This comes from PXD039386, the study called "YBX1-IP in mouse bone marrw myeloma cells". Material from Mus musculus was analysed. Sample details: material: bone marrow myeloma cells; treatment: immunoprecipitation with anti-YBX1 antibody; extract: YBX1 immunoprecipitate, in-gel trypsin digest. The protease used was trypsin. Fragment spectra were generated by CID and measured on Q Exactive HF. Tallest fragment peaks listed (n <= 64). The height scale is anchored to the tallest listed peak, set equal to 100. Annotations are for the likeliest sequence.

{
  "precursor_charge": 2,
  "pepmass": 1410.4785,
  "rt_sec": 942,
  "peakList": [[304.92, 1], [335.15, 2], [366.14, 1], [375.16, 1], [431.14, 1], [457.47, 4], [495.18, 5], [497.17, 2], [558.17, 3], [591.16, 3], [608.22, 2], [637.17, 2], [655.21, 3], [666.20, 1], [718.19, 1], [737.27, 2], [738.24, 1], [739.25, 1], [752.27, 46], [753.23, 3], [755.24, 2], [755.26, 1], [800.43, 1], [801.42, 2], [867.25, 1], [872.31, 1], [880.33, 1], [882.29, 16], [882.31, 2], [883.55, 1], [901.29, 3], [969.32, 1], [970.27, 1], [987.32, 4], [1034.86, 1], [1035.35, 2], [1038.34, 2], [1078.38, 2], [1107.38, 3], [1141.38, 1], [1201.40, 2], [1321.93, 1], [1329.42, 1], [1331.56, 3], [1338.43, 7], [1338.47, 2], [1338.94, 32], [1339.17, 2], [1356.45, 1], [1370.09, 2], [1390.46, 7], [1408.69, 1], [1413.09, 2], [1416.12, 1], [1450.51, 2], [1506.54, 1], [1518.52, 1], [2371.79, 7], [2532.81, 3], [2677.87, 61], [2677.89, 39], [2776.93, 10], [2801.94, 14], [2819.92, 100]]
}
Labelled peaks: 335.15 is y2 +C[Carbamidomethyl]R, 495.18 is y3 +C[Carbamidomethyl], 655.21 is y4 +C[Carbamidomethyl], 752.27 is y5 +P, 880.33 is y6 +Q, 2371.79 is y20, 1338.43 is y23++ +GSC[Carbamidomethyl], 666.20 is b6, 753.23 is b7 +S, 987.32 is b9 +FS, 1329.42 is y23-H2O++, 431.14 is b4-H2O, 591.16 is b5-H2O, 882.29 is b8-H2O, 969.32 is b9-H2O, 2819.92 is parent
Interpretation: [Carbamyl]-TGSC[Carbamidomethyl]C[Carbamidomethyl]GSFSSQSC[Carbamidomethyl]GGGC[Carbamidomethyl]C[Carbamidomethyl]QPC[Carbamidomethyl]C[Carbamidomethyl]C[Carbamidomethyl]R 40%